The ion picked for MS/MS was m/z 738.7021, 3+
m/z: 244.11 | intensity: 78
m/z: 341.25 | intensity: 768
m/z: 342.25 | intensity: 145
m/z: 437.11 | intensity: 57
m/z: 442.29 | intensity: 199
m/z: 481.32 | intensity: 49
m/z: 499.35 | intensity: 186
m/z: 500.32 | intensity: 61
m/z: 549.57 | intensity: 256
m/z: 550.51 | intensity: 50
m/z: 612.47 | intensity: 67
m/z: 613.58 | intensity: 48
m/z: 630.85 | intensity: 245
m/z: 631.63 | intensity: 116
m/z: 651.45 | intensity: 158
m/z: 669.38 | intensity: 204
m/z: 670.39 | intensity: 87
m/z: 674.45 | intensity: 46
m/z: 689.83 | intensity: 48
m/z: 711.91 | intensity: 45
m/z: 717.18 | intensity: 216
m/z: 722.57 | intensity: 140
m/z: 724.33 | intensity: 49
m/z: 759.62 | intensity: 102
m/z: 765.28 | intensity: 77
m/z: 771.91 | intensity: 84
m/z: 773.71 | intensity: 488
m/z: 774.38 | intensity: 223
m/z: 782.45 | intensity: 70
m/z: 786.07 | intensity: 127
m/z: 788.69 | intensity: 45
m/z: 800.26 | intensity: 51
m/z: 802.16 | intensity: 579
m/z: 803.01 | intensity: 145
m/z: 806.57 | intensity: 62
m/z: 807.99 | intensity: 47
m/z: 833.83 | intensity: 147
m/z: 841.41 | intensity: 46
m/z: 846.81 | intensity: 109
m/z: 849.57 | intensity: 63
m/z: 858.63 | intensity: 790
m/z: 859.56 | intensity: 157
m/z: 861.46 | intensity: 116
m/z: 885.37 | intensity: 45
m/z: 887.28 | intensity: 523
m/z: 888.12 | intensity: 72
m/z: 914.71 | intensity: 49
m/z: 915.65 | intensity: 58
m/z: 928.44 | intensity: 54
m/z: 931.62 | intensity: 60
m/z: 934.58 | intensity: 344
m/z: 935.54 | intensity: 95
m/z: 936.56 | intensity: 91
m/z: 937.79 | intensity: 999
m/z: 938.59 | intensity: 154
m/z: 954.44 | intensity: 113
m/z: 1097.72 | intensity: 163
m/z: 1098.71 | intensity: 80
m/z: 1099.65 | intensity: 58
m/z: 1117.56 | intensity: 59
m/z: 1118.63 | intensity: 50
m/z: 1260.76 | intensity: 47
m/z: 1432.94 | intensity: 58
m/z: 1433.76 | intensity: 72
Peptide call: [+229.1629]-NYLDAQYYGDIGIGTPPQ
Chance of being right: 99%
Could also be: none close
Mods: a TMT 6/10/11-plex tag on the N-terminus | Chemical formula: C98[13C]4H149N22[15N]O32 | Calculated mass: 2213.0844 Da | Intensity explained: 70% | Backbone bonds with an ion: 11 of 17 | Protein: Cathepsin D (Ctsd, P18242) | Stretches of unproven order: N1-A5, G9-D10, P17-Q18
Annotated peaks: 244.11: y2, 341.25: y3, 442.29: y4, 481.32: y5-H2O, 499.35: y5, 500.32: y5 isotope, 549.57: b7^2+, 612.47: y6, 630.85: b8^2+, 651.45: y7-H2O, 669.38: y7, 670.39: y7 isotope, 717.18: b10^2+, 773.71: b11^2+, 782.45: y8, 802.16: b12^2+, 806.57: b5, 849.57: b13-H2O^2+, 858.63: b13^2+, 887.28: b14^2+, 934.58: b6, 935.54: b6 isotope, 937.79: b15^2+, 954.44: y10, 1097.72: b7, 1098.71: b7 isotope, 1117.56: y11, 1118.63: y11 isotope, 1260.76: b8

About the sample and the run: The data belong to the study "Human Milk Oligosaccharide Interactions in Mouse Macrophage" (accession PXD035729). Taxonomy: Mus musculus. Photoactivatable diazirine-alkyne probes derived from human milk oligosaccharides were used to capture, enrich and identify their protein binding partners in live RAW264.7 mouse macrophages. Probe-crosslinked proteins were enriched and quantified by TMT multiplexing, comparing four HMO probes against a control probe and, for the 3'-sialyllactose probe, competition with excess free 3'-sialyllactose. Sample details: strain: RAW 264.7; material: macrophage cells; extract: streptavidin enrichment of probe-crosslinked proteins. The protease here was trypsin. Fragment ions were generated by CID. Fragment tolerance: 0.5 m/z.